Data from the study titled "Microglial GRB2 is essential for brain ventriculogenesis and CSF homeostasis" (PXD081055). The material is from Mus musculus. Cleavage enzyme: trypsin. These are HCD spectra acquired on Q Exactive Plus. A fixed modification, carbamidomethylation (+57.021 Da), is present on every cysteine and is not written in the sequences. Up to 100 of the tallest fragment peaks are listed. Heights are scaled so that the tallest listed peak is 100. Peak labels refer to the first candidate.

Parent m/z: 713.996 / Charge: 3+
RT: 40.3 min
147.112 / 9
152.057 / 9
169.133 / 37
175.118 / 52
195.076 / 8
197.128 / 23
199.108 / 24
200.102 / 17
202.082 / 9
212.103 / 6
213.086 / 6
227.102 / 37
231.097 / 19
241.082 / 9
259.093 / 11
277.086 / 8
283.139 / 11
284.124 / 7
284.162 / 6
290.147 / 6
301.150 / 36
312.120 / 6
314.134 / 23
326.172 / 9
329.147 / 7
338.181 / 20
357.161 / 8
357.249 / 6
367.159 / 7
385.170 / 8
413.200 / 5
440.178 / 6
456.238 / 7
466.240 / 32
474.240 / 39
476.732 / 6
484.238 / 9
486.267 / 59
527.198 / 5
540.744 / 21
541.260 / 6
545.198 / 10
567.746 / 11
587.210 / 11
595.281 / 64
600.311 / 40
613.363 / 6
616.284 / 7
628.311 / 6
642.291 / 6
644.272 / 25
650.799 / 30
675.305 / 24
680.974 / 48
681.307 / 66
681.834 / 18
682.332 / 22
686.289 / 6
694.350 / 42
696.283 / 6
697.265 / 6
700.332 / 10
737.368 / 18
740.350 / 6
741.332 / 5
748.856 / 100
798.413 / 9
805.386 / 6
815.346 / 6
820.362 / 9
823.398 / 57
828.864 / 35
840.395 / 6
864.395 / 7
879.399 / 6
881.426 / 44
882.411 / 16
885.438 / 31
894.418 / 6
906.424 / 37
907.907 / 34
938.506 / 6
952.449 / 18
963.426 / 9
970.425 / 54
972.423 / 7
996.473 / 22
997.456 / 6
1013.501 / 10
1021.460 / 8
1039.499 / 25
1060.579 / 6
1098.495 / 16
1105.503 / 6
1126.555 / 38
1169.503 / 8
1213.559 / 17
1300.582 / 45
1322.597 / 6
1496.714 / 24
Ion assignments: 175.12 -> y1 +R | 290.15 -> y2 +D | 486.27 -> y4 +PV | 600.31 -> y5 +N | 737.37 -> y6 +H | 881.43 -> y8 +GS | 952.45 -> y9 +A | 476.73 -> y9^2 | 1039.50 -> y10 +S | 1213.56 -> y12 +SS | 1300.58 -> y13 +S | 650.80 -> y13^2 | 700.33 -> y14^2 +V | 1496.71 -> y15 +P | 748.86 -> y15^2 | 828.86 -> y16^2 +C | 864.40 -> y17^2 +A | 907.91 -> y18^2 +S | 972.42 -> y19^2 +E | 680.97 -> y20^3 +P | 197.13 -> b2 +VP | 326.17 -> b3 +E | 413.20 -> b4 +S | 484.24 -> b5 +A | 644.27 -> b6 +C | 741.33 -> b7 +P | 840.40 -> b8 +V | 642.29 -> y13-NH3^2 | 740.35 -> y15-NH3^2 | 820.36 -> y16-NH3^2 | 963.43 -> y19-H2O^2 | 169.13 -> a2 | 284.16 -> internal PVS | 314.13 -> internal PES | 357.16 -> internal CPV | 385.17 -> internal PESA | 681.31 -> y20^3 M+1
Ranked matches:
1. VPESACPVSSSSAGSHNPVDR, very strong
Mods: only the fixed ones | Formula: C86H138N28O34S | Theoretical neutral mass: 2138.9651 Da | Bond coverage: 17 of 20 | From protein: PH and SEC7 domain-containing protein 3 (Psd3, Q2PFD7) | Protein positions: 237-257 | Order not fixed by the main ion series: G14-S15, P18-V19
Further peaks fit a co-eluting peptide: EEAQM[Oxidation]EVEQYR, 2+, precursor 714.31. Ions: 259.09 -> b2 | 338.18 -> y2 | 466.24 -> y3 | 595.28 -> y4 | 694.35 -> y5 | 823.40 -> y6 | 970.43 -> y7 | 1098.50 -> y8